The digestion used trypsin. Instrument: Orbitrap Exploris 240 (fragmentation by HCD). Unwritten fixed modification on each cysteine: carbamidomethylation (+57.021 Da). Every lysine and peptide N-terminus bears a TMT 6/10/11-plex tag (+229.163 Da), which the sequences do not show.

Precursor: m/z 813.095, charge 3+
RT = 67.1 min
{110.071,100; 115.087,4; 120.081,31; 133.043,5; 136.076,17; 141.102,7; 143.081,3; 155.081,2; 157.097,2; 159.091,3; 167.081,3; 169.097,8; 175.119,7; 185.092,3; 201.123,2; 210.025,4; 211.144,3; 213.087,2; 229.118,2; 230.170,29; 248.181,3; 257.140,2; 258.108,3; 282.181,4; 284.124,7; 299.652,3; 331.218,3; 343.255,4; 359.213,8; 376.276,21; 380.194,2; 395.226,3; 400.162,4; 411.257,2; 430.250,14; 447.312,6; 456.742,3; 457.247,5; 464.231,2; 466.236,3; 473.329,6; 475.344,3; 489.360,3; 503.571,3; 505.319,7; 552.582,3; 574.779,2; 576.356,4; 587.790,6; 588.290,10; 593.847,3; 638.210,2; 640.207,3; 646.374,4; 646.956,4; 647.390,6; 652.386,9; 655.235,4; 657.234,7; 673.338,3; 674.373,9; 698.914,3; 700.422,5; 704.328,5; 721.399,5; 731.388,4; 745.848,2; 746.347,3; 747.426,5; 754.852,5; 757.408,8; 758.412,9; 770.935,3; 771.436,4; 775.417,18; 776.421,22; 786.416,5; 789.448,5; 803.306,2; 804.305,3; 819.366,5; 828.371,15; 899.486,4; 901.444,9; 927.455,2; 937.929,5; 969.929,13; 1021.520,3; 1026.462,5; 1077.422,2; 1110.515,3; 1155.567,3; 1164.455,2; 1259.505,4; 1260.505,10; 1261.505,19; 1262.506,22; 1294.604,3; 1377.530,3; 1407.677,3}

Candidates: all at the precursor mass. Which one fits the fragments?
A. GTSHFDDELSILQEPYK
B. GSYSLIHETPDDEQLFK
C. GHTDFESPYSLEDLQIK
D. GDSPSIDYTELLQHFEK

GDSPSIDYTELLQHFEK, listed as D.

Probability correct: 0.99
Ion assignments: [(110.071, "immonium H"), (120.081, "immonium F"), (136.076, "immonium Y"), (230.170, "cleaved tag"), (376.276, "y1"), (395.226, "y4 2+"), (505.319, "y2"), (652.386, "y3"), (673.338, "b5"), (771.436, "y4-H2O"), (786.416, "b6"), (789.448, "y4"), (899.486, "y5-H2O"), (901.444, "b7"), (1294.604, "b10"), (1407.677, "b11")]
Probably mixed in: AHCLSEVEHDTM[Oxidation]PADLPAIAADFVEDQEVCKNYAEAK [z=6] - y2 447.312, y3 576.356, y4 647.390, b6 927.455, b8 1155.567